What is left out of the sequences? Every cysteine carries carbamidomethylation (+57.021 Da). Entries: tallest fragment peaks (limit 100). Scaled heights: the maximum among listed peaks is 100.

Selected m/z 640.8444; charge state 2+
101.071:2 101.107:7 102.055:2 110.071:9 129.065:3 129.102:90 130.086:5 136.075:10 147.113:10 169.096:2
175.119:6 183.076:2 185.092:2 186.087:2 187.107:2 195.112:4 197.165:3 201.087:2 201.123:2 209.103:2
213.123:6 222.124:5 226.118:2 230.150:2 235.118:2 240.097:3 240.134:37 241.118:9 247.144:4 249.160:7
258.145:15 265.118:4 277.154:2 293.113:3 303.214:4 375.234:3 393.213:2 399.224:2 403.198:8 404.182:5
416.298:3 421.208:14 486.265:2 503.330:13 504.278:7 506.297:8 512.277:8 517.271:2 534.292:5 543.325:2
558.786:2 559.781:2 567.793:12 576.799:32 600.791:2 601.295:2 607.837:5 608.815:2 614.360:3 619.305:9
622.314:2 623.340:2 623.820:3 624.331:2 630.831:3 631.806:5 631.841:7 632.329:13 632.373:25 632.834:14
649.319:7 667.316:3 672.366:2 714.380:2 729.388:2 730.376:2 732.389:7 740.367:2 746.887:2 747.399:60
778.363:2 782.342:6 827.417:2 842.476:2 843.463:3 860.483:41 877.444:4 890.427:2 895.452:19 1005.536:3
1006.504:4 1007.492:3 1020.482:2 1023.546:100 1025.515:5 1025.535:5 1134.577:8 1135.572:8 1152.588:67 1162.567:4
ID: KEYIDESLRK
Match confidence: 0.99
Modified residues: none | Molecular formula: C56H93N15O19 | Share of listed intensity explained: 79% | Backbone bonds with an ion: 9 of 9 | Source protein: ATP synthase subunit b (atpF, A0A2M8MAV3) | Location: 41-50 | Taxon: Prevotella intermedia | Stretches of unproven order: none
Peak assignments:
| m/z | ion |
|---|---|
| 101.11 | a1 |
| 102.06 | Imm-E |
| 129.10 | y1-H2O |
| 130.09 | y1-NH3 |
| 136.08 | Imm-Y |
| 147.11 | y1 |
| 201.12 | internal SL |
| 230.15 | a2 |
| 240.13 | b2-H2O |
| 241.12 | b2-NH3 |
| 249.16 | internal YI-CO |
| 258.15 | b2 |
| 265.12 | internal EY-CO |
| 277.15 | internal YI |
| 293.11 | internal EY |
| 303.21 | y2 |
| 393.21 | a3 |
| 403.20 | b3-H2O |
| 404.18 | b3-NH3 |
| 416.30 | y3 |
| 421.21 | b3 |
| 486.27 | internal ESLR |
| 503.33 | y4 |
| 506.30 | a4 |
| 512.28 | y8^2 |
| 517.27 | b4-NH3 |
| 534.29 | b4 |
| 558.79 | b9-H2O^2 |
| 567.79 | b9^2 |
| 576.80 | y9^2 |
| 614.36 | y5-H2O |
| 631.84 | parent-H2O^2 |
| 632.33 | parent-NH3^2 |
| 632.37 | y5 |
| 632.83 | parent-NH3^2 isotope |
| 649.32 | b5 |
| 729.39 | y6-H2O |
| 730.38 | y6-NH3 |
| 747.40 | y6 |
| 778.36 | b6 |
| 842.48 | y7-H2O |
| 843.46 | y7-NH3 |
| 860.48 | y7 |
| 1005.54 | y8-H2O |
| 1023.55 | y8 |
| 1134.58 | b9 |
| 1135.57 | y9-NH3 |
| 1152.59 | y9 |

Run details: This sample is of Prevotella intermedia ATCC 25611 = DSM 20706 origin. The sample: strain: ATCC 25611; medium: brain-heart infusion and tryptic soy broth with hemin, vitamin K and cysteine; time: 24 h growth. Proteolytic enzyme: trypsin. The mass spectrometer used for acquisition was Orbitrap Fusion Lumos.